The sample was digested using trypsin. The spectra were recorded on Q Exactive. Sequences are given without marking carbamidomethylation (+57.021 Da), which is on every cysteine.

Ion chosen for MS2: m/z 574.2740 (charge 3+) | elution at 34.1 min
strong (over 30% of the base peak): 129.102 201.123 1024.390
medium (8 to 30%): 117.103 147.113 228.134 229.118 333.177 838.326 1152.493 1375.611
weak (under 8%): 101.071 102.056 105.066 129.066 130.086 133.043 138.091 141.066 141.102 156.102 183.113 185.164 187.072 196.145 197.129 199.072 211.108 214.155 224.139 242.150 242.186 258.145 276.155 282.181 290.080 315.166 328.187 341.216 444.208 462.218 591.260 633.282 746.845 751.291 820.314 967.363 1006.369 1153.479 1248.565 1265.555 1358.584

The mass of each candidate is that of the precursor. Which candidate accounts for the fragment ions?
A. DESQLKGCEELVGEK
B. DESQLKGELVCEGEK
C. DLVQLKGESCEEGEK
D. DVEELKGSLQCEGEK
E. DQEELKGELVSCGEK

Answer: C (DLVQLKGESCEEGEK). b and y ions that find a matching peak: 3 for A, 5 for B, 15 for C, 4 for D and 3 for E.

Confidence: 0.99
Interpreted peaks: 101.071: Imm-Q, 102.056: Imm-E, 129.102: y1-H2O, 130.086: y1-NH3, 133.043: Imm-C(cam), 147.113: y1, 187.072: internal GE, 201.123: a2, 211.108: b2-H2O, 214.155: internal QL-CO, 228.134: internal VQ, 229.118: b2, 242.150: internal QL, 242.186: internal LK, 258.145: y2-H2O, 276.155: y2, 290.080: internal CE, 315.166: y3-H2O, 328.187: b3, 333.177: y3, 341.216: internal LVQ, 444.208: y4-H2O, 462.218: y4, 591.260: y5, 633.282: y11(2+), 746.845: y13(2+), 751.291: y6, 820.314: y7-H2O, 838.326: y7, 967.363: y8, 1006.369: y9-H2O, 1024.390: y9, 1152.493: y10, 1265.555: y11, 1375.611: y12-H2O